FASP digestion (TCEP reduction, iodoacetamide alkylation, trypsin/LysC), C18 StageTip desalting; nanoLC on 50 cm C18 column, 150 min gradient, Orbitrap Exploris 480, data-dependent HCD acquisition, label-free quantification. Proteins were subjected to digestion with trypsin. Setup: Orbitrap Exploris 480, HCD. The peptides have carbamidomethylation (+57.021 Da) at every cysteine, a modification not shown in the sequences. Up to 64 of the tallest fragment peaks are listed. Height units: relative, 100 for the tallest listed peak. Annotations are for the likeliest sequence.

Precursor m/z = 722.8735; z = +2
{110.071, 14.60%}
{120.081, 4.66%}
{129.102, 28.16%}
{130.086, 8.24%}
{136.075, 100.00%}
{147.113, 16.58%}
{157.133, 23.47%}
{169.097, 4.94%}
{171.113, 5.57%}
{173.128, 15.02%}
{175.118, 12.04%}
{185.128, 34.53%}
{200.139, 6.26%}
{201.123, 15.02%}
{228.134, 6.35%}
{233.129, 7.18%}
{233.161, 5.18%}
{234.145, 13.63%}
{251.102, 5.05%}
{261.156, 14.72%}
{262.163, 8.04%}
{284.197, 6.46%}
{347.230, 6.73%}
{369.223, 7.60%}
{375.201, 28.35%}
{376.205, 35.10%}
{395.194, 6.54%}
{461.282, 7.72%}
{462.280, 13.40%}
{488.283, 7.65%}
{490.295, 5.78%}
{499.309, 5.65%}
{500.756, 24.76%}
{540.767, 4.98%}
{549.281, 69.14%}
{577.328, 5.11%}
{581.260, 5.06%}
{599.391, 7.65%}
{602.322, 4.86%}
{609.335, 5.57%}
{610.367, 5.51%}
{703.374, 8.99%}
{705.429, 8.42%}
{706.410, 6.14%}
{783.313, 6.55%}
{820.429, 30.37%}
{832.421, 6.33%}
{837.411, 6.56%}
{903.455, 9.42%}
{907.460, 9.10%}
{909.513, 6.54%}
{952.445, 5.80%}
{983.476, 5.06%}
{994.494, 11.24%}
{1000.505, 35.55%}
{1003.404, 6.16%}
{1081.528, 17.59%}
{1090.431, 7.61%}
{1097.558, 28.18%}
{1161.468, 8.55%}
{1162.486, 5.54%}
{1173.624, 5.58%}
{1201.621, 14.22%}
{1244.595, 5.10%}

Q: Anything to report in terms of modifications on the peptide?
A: Negative.

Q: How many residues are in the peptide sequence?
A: Peptide length = 13 residues.

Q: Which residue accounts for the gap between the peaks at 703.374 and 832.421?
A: The spacing of 129.047 matches glutamate (E), whose residue mass is 129.043.

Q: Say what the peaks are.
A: 147.11 y1+ +K; 261.16 y2+ +N; 375.20 y3+ +N; 488.28 y4+ +L; 703.37 y6+ +SQ; 832.42 y7+ +E; 903.46 y8+ +A; 1000.51 y9+ +P; 500.76 y9++; 1097.56 y10+ +P; 549.28 y10++; 185.13 b2+ +AL; 129.10 y1-H2O+; 130.09 y1-NH3+; 983.48 y9-NH3+; 540.77 y10-NH3++; 157.13 a2+; 169.10 internal-PA; 200.14 internal-LN-CO; 228.13 internal-LN; 395.19 internal-PPAE; 136.08 imm(Y)

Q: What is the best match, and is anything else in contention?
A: ALYPPAESQLNNK (confidence 0.99)
Likely also present: SLYSSSPGGAYVTR, charge 2, m/z 722.86; its peaks: 175.12 y1+; 201.12 b2+; 609.34 y5+; 820.43 y8+; 907.46 y9+; 994.49 y10+; 1081.53 y11+; 1244.60 y12+